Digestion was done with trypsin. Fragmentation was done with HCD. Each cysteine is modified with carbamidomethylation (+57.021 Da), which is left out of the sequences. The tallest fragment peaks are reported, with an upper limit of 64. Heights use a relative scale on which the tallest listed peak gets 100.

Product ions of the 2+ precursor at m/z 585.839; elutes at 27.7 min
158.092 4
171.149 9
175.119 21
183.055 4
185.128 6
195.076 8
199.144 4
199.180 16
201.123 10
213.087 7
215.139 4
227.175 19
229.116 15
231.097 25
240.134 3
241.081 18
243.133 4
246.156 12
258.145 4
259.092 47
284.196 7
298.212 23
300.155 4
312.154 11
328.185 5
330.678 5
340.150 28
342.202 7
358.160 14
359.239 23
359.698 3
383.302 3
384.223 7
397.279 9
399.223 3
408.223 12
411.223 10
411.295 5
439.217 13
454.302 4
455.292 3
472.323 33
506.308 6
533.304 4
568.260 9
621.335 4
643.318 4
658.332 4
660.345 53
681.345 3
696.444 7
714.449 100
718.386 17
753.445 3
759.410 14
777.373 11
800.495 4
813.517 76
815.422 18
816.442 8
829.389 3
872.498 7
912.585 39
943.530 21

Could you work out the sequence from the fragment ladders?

The 2+ precursor ion, m/z 585.839, has neutral mass 1169.663 Da.

The y ladder begins at 19.018 (water plus a proton) and is read from the C-terminus:
y1 175.119: +156.101 = R
y2 246.156: +71.037 = A
y3 359.239: +113.083 = L/I
y4 472.323: +113.084 = L/I
y6 714.449: +242.126 = a gap that could be E + L/I, or K + N
y7 813.517: +99.068 = V
y8 912.585: +99.068 = V
Spacing between the final y ion and MH+: 258.09 = tentatively E + E

Here is the b series, read from the N-terminus and starting from a proton (1.007):
b2 259.092: +258.085 = tentatively E + E
b3 358.160: +99.068 = V

Combined: (258.085 Da)VV(242.126 Da)LLAR. These steps give only the mass of each gap. Leu and Ile weigh the same, so both are written L.

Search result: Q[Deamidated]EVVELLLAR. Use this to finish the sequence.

258.085 = Q[Deamidated]E (calculated 258.085)
242.126 = EL (calculated 242.127)
Total: 1169.666 Da calculated, 1169.663 Da from the precursor.

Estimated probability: 99%
Peak assignments: {"158.092": "y1-NH3", "171.149": "int. VV-CO", "175.119": "y1", "185.128": "int. LA", "199.144": "int. VV", "199.180": "int. LL-CO", "201.123": "int. EV-CO", "215.139": "int. EL-CO", "227.175": "int. LL", "229.116": "int. EV", "231.097": "a2", "241.081": "b2-H2O", "243.133": "int. EL", "246.156": "y2", "259.092": "b2", "298.212": "int. LLA", "328.185": "int. EVV", "340.150": "b3-H2O", "342.202": "int. VEL", "358.160": "b3", "359.239": "y3", "411.295": "int. LLLA", "439.217": "b4-H2O", "455.292": "y4-NH3", "472.323": "y4", "568.260": "b5-H2O", "681.345": "b6-H2O", "696.444": "y6-H2O", "714.449": "y6", "813.517": "y7", "912.585": "y8"}